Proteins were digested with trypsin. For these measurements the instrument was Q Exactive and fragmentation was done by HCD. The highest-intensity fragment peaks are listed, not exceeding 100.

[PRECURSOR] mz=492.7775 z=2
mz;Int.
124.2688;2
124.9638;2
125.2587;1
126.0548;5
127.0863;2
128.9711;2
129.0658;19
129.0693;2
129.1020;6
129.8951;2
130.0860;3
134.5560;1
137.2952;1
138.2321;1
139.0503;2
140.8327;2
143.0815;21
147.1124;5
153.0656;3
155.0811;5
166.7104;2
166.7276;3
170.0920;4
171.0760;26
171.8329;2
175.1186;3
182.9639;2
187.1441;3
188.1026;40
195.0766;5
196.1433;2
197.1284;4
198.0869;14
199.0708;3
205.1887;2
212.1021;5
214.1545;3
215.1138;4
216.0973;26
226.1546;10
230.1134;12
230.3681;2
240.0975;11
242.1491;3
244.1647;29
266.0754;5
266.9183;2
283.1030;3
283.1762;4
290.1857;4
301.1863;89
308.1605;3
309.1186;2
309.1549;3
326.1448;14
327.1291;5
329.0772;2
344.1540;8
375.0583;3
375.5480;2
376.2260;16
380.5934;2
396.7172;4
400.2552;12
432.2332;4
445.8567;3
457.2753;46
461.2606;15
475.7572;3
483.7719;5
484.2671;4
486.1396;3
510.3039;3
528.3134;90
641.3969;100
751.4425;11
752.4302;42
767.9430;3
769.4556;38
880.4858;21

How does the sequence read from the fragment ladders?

Precursor m/z 492.7775, charge 2+, neutral mass 983.540 Da.

y series, read from the C-terminus, beginning at water plus a proton (19.018):
y1 147.1124: +128.0946 = K
y2 244.1647: +97.0523 = P
y3 301.1863: +57.0216 = G
y4 400.2552: +99.0689 = V
y5 457.2753: +57.0201 = G
y6 528.3134: +71.0381 = A
y7 641.3969: +113.0835 = L/I
y8 769.4556: +128.0587 = Q
MH+ minus the last y ion: 215.09 = tentatively N + T, or Q + S, order unknown

Starting from a proton (1.007), the b series reads from the N-terminus:
b2 216.0973: +215.0900 = tentatively N + T, or Q + S, order unknown
b3 344.1540: +128.0567 = Q

That gives {215.0900}QLAGVGPK; these steps do not settle the rest. Any L could be I.

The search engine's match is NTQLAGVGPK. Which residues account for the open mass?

215.0900 = NT (calculated 215.091)
Total: 983.540 Da calculated, 983.540 Da from the precursor.

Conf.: very high
Peak assignments: 127.0863 int GP-CO, 129.0658 int AG, 129.1020 y1-H2O, 130.0860 y1-NH3, 147.1124 y1, 155.0811 int GP, 188.1026 a2, 198.0869 b2-H2O, 199.0708 b2-NH3, 212.1021 int TQ-H2O, 214.1545 int QL-CO, 216.0973 b2, 226.1546 y2-H2O, 230.1134 int TQ, 242.1491 int QL, 244.1647 y2, 283.1762 y3-H2O, 301.1863 y3, 326.1448 b3-H2O, 327.1291 b3-NH3, 344.1540 b3, 400.2552 y4, 457.2753 y5, 483.7719 parent-H2O++, 484.2671 parent-NH3++, 528.3134 y6, 641.3969 y7, 752.4302 y8-NH3, 769.4556 y8